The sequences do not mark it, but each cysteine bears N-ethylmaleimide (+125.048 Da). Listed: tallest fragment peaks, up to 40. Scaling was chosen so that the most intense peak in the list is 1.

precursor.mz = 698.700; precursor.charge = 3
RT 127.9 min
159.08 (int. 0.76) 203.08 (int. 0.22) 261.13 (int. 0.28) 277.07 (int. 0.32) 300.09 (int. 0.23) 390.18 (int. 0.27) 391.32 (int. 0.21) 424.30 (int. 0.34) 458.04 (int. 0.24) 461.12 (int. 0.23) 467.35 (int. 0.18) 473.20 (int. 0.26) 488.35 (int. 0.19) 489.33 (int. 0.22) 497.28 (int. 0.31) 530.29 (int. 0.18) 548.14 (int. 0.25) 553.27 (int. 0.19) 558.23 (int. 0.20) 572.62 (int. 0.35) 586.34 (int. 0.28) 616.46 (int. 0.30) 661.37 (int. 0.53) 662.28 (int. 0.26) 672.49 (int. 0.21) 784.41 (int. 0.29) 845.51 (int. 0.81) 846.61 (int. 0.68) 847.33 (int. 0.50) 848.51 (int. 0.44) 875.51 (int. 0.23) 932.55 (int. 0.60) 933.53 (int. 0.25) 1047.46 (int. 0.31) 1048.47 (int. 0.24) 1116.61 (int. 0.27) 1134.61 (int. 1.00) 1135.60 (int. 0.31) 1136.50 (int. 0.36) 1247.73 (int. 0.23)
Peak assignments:
159.08,W immonium
261.13,b2
390.18,b3
424.30,b7^2
488.35,y4
616.46,b11-H2O^2
661.37,b6
662.28,b6 iso1
845.51,y7
847.33,b7
932.55,y8
933.53,y8 iso1
1047.46,b9 or y9
1116.61,y10-H2O
1134.61,y10
1135.60,y10 iso1
1247.73,y11
Potential peptides:
  IM[+15.9949]ESLAWLSDSPLFDLIK	99%
Calculated mass: 2093.0755 Da; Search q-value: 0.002; Measured neutral mass: 2093.078 Da

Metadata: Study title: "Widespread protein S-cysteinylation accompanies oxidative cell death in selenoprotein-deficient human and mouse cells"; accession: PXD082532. Species listed for the study: Homo sapiens and Mus musculus. Recorded for this sample: extract: in-gel tryptic digest. Enzyme used for proteolysis: trypsin. Fragmentation was carried out by HCD, with Orbitrap Fusion Lumos as the instrument. MS2 resolution: low (0.5 m/z tolerance).